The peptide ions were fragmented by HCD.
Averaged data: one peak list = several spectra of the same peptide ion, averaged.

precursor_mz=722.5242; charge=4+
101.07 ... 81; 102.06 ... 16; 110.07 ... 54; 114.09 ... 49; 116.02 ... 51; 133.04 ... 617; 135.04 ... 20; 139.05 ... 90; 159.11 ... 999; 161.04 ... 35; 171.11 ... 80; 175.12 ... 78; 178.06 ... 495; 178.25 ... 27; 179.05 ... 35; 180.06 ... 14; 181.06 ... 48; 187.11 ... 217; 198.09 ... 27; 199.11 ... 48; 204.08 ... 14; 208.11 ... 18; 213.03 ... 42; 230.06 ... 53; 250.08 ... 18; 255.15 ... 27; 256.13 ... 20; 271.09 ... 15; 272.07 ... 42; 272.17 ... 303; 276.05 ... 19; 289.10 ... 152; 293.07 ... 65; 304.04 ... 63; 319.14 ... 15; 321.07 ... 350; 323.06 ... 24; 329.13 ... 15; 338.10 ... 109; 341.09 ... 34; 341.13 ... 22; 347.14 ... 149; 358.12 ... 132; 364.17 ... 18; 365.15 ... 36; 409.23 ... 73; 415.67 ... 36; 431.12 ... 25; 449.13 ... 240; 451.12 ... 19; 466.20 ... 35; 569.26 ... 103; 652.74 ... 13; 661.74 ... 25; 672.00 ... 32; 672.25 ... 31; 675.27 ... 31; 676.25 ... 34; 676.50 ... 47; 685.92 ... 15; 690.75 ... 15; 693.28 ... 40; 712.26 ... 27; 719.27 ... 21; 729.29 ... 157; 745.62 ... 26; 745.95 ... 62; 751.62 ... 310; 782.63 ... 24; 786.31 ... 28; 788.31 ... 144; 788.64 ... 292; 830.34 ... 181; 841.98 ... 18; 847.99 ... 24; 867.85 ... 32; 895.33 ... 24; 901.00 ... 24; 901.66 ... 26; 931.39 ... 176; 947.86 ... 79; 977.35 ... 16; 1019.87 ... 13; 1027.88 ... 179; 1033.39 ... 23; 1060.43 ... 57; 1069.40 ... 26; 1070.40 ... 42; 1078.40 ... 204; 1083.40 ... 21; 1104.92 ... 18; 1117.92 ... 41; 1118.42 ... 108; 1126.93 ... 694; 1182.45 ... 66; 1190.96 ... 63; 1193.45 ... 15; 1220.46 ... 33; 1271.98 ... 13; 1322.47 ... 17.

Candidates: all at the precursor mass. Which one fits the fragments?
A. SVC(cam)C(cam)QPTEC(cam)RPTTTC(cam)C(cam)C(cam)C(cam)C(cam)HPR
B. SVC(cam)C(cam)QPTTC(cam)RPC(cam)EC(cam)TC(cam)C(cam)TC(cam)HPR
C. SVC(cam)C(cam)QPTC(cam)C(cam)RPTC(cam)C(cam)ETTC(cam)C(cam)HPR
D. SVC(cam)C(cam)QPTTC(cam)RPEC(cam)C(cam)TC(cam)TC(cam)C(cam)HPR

C.

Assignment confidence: 99%
Peak labels: 101.07 [imm(Q)] | 102.06 [imm(E)] | 110.07 [imm(H)] | 133.04 [imm(C(cam))] | 159.11 [a2] | 171.11 [internal PT-CO] | 175.12 [y1] | 187.11 [b2] | 199.11 [internal PT] | 255.15 [y2-NH3] | 272.17 [y2] | 289.10 [internal C(cam)Q] | 293.07 [internal C(cam)C(cam)-CO] | 319.14 [a3] | 321.07 [internal C(cam)C(cam)] | 329.13 [b3-H2O] | 347.14 [b3] | 365.15 [y5 2+] | 409.23 [y3] | 415.67 [y6 2+] | 449.13 [internal C(cam)C(cam)Q] | 466.20 [y7 2+] | 569.26 [y4] | 675.27 [internal PTC(cam)C(cam)R] | 690.75 [y10 2+] | 712.26 [y5-NH3] | 719.27 [y16 3+] | 729.29 [y5] | 751.62 [y17 3+] | 830.34 [y6] | 867.85 [y13 2+] | 901.00 [y20 3+] | 931.39 [y7] | 947.86 [y14 2+] | 1027.88 [y15 2+] | 1060.43 [y8] | 1069.40 [y16-H2O 2+] | 1078.40 [y16 2+] | 1117.92 [y17-H2O 2+] | 1118.42 [y17-NH3 2+] | 1126.93 [y17 2+] | 1182.45 [y18-NH3 2+] | 1190.96 [y18 2+] | 1220.46 [y9]